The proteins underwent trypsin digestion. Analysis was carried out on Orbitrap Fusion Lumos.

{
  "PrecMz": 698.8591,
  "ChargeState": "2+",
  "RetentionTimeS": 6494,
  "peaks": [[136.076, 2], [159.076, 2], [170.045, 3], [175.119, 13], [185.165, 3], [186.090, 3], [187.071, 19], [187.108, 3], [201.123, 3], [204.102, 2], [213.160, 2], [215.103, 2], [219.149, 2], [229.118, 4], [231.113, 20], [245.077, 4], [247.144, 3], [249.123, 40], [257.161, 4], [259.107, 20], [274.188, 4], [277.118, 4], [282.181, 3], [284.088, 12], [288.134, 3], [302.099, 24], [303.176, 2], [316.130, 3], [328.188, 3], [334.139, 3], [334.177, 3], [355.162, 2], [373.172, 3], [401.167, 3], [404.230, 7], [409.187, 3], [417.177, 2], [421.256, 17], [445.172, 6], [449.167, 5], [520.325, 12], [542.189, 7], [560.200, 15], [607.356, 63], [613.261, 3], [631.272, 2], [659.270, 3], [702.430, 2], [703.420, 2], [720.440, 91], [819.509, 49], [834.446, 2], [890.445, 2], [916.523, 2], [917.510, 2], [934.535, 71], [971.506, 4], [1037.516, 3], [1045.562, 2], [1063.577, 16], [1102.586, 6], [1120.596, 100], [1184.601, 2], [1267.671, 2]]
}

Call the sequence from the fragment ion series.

In neutral form, the 2+ precursor at m/z 698.8591 has a mass of 1395.704 Da.

y ions, from the C-terminus, starting at water plus a proton (19.018):
y1 175.119: +156.101 = R
y2 274.188: +99.069 = V
y3 421.256: +147.068 = F
y4 520.325: +99.069 = V
y5 607.356: +87.031 = S
y6 720.440: +113.084 = L/I
y7 819.509: +99.069 = V
y8 934.535: +115.026 = D
y9 1063.577: +129.042 = E
y10 1120.596: +57.019 = G
y11 1267.671: +147.075 = F
Subtracting the last y ion from MH+: 129.04 = E

Reading the b ions from the N-terminus, with a proton (1.007) as the start:
b2 277.118: +276.111 = a gap, perhaps E + F
b3 334.139: +57.021 = G

The matching peptide is EFGEDVLSVFVR; 1395.703 Da is its calculated mass. The mass differences alone cannot distinguish L from I.

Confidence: 99%
Peak identities:
y10+ 1120.60
y6+ 720.44
y8+ 934.54
y5+ 607.36
y7+ 819.51
a2+ 249.12
internal GED 302.10
b2-H2O+ 259.11
internal GE 187.07
y3+ 421.26
y9+ 1063.58
b5-H2O+ 560.20
y1+ 175.12
y4+ 520.33
internal GED-H2O 284.09
y3-NH3+ 404.23
y10-H2O+ 1102.59
b4-H2O+ 445.17
internal FGED 449.17
b2+ 277.12
y2+ 274.19
internal ED 245.08
y2-NH3+ 257.16
b3+ 334.14
internal SV 187.11
b3-H2O+ 316.13
internal LS 201.12
b6-H2O+ 659.27
internal VL-CO 185.17
internal VF 247.14
internal GEDV 401.17
internal SVF 334.18
internal DVL 328.19
y6-H2O+ 702.43
y8-H2O+ 916.52
y9-H2O+ 1045.56
y11+ 1267.67
internal VF-CO 219.15
internal VL 213.16
internal GE-CO 159.08
internal DV 215.10
y8-NH3+ 917.51
y6-NH3+ 703.42